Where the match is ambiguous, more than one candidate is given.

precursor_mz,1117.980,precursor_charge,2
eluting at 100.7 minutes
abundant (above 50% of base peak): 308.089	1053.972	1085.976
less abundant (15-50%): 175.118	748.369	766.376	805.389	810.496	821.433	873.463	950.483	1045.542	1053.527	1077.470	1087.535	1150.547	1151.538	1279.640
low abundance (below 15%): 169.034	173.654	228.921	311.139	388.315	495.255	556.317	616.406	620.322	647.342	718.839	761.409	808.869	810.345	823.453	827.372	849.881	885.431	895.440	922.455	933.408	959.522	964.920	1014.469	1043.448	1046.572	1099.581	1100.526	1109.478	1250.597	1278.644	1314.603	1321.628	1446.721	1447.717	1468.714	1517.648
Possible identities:
#1 LETEM[Oxidation]DDAYHEHQANM[Oxidation]LR (prob. 90%)
Theoretical neutral mass: 2233.9368 Da | Species: Danio rerio | Order taken from the database: L1-A8, A14-L17
Labelled peaks: 175.118 y1, 556.317 y5-CH4SO, 620.322 y5, 748.369 y6, 821.433 y7-CH4SO, 885.431 y7, 1014.469 y8, 1085.976 parent-CH4SO++, 1087.535 y9-CH4SO, 1109.478 parent-NH3++, 1151.538 y9, 1250.597 y10-CH4SO, 1314.603 y10, 1321.628 y11-CH4SO

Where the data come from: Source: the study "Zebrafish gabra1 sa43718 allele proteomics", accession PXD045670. Sample organism: Danio rerio. Recorded for this sample: material: whole brain homogenate. Proteolytic enzyme: trypsin. Data were collected on Q Exactive.